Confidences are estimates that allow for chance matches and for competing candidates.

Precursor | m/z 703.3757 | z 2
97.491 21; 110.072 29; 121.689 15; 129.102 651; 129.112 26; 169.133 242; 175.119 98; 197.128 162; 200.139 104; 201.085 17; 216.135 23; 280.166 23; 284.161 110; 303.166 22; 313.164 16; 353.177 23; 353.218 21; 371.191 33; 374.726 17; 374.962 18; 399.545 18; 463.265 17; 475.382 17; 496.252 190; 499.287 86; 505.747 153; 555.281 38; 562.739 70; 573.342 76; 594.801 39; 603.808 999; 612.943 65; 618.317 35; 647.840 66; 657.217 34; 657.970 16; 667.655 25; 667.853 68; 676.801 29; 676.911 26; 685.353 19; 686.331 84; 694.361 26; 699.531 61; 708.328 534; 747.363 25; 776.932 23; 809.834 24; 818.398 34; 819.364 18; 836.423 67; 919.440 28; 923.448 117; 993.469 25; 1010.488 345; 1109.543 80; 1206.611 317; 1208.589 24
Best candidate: AKPVSSKPDSAYR
Probability: 99%
Elemental formula: C61H100N18O20; Calculated monoisotopic mass: 1404.7361 Da; Matched intensity: 69%; Cleavages seen: 9 of 12; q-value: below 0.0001; Organism: Mus musculus
Marked peaks: 129.112 [Imm-R], 169.133 [PV-CO internal], 175.119 [y1], 197.128 [PV internal], 200.139 [b2], 216.135 [SK internal], 280.166 [b3-NH3], 284.161 [PVS internal], 303.166 [SSK internal], 371.191 [PVSS internal], 496.252 [y4], 499.287 [PVSSK internal], 505.747 [y9^2], 555.281 [y10^2], 594.801 [y11-H2O^2], 603.808 [y11^2], 667.853 [y12^2], 694.361 [p-H2O^2], 708.328 [y6], 836.423 [y7], 923.448 [y8], 993.469 [y9-NH3], 1010.488 [y9], 1206.611 [y11]

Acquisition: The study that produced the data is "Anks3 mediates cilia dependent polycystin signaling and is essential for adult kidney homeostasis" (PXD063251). Source species: Mus musculus. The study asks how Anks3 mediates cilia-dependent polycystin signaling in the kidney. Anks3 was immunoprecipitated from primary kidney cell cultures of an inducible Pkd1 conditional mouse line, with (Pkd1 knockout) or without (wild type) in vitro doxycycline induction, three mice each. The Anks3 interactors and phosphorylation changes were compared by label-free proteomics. The protease here was trypsin. Spectra were acquired on Q Exactive Plus.